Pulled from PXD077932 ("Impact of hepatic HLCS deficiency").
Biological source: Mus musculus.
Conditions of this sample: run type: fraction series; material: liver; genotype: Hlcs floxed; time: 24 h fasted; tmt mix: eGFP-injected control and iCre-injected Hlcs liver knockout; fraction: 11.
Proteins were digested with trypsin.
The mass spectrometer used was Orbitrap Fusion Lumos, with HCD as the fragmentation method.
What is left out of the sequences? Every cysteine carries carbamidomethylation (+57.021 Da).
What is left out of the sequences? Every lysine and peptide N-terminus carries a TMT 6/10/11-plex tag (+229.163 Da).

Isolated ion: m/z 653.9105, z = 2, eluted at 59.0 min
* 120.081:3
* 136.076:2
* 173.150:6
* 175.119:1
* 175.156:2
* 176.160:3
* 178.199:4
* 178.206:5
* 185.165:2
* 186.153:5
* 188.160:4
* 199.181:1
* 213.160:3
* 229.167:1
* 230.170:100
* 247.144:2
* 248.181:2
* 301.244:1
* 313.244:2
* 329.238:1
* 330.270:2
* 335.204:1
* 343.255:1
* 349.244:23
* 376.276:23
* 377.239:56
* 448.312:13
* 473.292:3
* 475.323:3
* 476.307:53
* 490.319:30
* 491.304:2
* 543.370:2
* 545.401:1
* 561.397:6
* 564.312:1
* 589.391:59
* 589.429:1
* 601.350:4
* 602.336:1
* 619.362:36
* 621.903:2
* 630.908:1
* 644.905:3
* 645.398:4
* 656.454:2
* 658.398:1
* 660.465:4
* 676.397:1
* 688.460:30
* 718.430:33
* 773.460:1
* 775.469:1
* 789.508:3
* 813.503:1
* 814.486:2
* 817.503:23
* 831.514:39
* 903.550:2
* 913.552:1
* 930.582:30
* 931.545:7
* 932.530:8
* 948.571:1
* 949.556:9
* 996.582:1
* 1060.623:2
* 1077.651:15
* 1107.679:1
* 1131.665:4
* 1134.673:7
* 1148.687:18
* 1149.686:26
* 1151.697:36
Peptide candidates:
  FVLVENK: 0.99
Modifications: only the fixed ones
Chemical formula: C56[13C]8H105N11[15N]2O15
Theoretical neutral mass: 1305.8062 Da
Observed mass: 1305.806 Da
Order not shown by the fragments: none
Identified fragments: imm. F 120.08, VL-CO internal 185.17, VL internal 213.16, tag ion 230.17, a1 349.24, y1 376.28, b1 377.24, a2 448.31, y2-NH3 473.29, b2 476.31, y2 490.32, a3 561.40, b3 589.39, y3-H2O 601.35, y3-NH3 602.34, y3 619.36, precursor-H2O++ 644.91, precursor-NH3++ 645.40, a4 660.47, b4 688.46, y4 718.43, a5 789.51, y5-H2O 813.50, y5-NH3 814.49, b5 817.50, y5 831.51, a6 903.55, y6 930.58, b6 931.55